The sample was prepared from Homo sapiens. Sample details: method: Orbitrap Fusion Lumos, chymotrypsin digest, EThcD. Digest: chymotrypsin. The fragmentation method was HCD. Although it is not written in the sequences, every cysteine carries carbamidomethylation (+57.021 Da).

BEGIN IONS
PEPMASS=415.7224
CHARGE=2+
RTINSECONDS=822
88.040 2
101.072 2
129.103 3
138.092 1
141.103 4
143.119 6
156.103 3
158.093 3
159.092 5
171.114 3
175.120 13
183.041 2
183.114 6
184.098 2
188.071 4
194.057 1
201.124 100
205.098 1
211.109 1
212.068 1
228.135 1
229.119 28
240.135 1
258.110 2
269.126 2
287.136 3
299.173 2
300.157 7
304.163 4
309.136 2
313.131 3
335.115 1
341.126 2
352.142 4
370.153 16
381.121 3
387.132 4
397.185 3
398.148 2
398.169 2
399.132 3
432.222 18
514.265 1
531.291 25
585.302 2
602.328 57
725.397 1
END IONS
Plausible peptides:
- DLAVQER, 99%
Formula: C34H59N11O13
Bond coverage: 5 of 6
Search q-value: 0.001
Specificity: one end was not made by the enzyme
Residues the ladder does not order: D1-L2
Matched peaks:
mz,ion
175.120,y1
304.163,y2
432.222,y3
531.291,y4
602.328,y5
229.119,b2
300.157,b3
158.093,y1-NH3
287.136,y2-NH3
514.265,y4-NH3
585.302,y5-NH3
211.109,b2-H2O
88.040,a1
201.124,a2
143.119,int(AV-CO)
171.114,int(AV)
228.135,int(VQ)
258.110,int(QE)
299.173,int(AVQ)
101.072,imm. Q